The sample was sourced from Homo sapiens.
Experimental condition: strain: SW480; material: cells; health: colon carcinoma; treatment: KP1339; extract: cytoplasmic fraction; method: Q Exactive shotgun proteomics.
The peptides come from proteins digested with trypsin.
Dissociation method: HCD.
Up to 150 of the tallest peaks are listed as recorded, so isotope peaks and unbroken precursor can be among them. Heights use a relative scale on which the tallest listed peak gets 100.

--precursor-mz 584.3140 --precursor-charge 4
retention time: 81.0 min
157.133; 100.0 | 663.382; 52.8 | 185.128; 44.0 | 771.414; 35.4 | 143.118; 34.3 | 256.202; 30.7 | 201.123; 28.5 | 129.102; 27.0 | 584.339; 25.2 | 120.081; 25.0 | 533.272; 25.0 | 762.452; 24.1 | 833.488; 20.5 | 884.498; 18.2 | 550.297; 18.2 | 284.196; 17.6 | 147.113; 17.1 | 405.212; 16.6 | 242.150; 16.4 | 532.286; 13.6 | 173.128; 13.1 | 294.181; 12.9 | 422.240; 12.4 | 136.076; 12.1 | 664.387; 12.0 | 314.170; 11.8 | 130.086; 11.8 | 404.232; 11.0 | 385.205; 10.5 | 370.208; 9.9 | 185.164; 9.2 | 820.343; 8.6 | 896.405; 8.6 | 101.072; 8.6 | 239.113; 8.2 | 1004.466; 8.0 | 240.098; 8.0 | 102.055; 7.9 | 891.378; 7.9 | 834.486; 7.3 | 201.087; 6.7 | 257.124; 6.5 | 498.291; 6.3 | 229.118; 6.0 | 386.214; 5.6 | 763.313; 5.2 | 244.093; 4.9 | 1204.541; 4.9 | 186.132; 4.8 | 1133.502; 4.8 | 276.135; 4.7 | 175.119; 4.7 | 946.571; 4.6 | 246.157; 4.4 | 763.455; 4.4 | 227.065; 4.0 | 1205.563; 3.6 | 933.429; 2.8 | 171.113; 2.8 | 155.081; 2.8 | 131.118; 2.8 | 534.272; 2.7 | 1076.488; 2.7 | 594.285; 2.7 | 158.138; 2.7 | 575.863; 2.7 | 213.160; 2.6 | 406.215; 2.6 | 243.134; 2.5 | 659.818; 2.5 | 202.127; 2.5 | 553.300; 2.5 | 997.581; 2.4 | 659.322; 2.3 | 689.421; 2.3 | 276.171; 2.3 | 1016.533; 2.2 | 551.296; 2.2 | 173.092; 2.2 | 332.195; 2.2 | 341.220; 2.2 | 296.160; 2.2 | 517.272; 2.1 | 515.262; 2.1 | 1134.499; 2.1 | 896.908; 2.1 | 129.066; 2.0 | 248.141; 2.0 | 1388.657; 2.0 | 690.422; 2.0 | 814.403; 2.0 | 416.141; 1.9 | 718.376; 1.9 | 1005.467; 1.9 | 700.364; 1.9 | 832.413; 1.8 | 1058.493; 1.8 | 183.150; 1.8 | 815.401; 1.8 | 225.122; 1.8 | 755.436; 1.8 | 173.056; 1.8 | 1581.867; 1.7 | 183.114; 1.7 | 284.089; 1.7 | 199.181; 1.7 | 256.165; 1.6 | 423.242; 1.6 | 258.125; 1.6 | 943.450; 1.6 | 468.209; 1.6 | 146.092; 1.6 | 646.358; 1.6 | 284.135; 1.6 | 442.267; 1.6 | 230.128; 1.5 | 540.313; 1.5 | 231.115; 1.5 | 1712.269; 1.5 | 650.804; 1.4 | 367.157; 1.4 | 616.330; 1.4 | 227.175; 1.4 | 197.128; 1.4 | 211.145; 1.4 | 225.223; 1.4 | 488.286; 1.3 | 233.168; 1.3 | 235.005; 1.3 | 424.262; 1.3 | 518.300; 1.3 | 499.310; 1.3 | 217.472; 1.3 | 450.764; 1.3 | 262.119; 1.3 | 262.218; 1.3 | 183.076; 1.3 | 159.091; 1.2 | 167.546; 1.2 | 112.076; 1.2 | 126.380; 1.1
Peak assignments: 147.113 y1 | 294.181 y2 | 422.240 y3 | 550.297 y4 | 663.382 y5 | 332.195 y5(2+) | 762.452 y6 | 833.488 y7 | 946.571 y8 | 185.128 b2 | 314.170 b3 | 385.205 b4 | 498.291 b5 | 755.436 b7 | 1016.533 b9 | 659.322 b12(2+) | 1388.657 b13 | 129.102 y1-18 | 130.086 y1-17 | 276.171 y2-18 | 404.232 y3-18 | 405.212 y3-17 | 532.286 y4-18 | 533.272 y4-17 | 646.358 y5-17 | 296.160 b3-18 | 650.804 b12-17(2+) | 157.133 a2 | 129.066 internal-GA | 143.118 internal-AV-28 | 171.113 internal-AV | 173.056 internal-DG | 173.092 internal-EA-28 | 183.076 internal-EA-18 | 185.164 internal-VL-28 | 201.087 internal-EA | 213.160 internal-VL | 225.122 internal-IE-18 | 242.150 internal-LQ | 243.134 internal-IE | 244.093 internal-NE | 248.141 internal-QF-28 | 256.165 internal-ALA | 257.124 internal-QQ | 262.119 internal-FN | 276.135 internal-QF | 284.196 internal-LAV | 341.220 internal-VLQ | 370.208 internal-LQQ | 416.141 internal-NEDG | 442.267 internal-EALK | 518.300 internal-LKEF | 101.072 imm. Q | 102.055 imm. E | 120.081 imm. F | 158.138 a2 isotope | 186.132 b2 isotope | 258.125 internal-QQ isotope | 406.215 y3-17 isotope | 423.242 y3 isotope | 534.272 y4-17 isotope | 551.296 y4 isotope | 659.818 b12(2+) isotope | 664.387 y5 isotope | 763.455 y6 isotope | 834.486 y7 isotope
Peptide: AIEALKEFNEDGALAVLQQFK (prob. 99%)
Elemental formula: C106H168N26O33 | Calculated mass: 2333.2267 Da | From protein: Heterogeneous nuclear ribonucleoprotein Q (SYNCRIP, O60506) | Species: Homo sapiens | Precursor neutral mass: 2333.227 Da | Order not shown by the fragments: A1-I2, K6-E7, F8-N9, E10-G12